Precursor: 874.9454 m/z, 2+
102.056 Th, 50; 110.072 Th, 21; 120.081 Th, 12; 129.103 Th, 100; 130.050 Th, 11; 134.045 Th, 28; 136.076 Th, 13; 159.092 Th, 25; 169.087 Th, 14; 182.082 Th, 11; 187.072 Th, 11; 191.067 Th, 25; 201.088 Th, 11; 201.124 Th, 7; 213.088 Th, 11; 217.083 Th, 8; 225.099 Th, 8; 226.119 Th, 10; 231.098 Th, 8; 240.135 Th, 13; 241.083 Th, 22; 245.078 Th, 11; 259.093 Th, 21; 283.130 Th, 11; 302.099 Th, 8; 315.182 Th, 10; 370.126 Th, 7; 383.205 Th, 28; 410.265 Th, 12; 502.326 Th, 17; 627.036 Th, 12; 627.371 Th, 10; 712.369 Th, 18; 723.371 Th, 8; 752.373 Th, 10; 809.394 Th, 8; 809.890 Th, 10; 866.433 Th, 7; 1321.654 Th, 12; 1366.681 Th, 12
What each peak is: 383.205 (y3+ +HNL); 1321.654 (y13+); 1366.681 (b13+); 752.373 (b14++ +H); 809.394 (b15++ +N); 866.433 (parent-NH3++); 102.056 (E immonium); 110.072 (H immonium); 159.092 (W immonium); 809.890 (b15++ M+1)
Match: (+42.01)-AWKSGGASHSELIHNL (probable, 90%)
Chemical formula: C77H117N23O24
Monoisotopic mass: 1747.8642 Da
Error: +6.9 ppm
Matched intensity: 28%
Bonds covered: 4 of 15
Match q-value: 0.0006
Measured neutral mass: 1747.876 Da
Order taken from the database: A1-K3, S4-I13

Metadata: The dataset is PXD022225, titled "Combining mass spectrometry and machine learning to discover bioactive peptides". organism=Mus musculus. Conditions of this sample: material: brain; strain: C57BL/KS; genotype: Lepr db/+; health: lean control; time: age 15 weeks. There was no protease digestion in this experiment. Fragmentation type: HCD.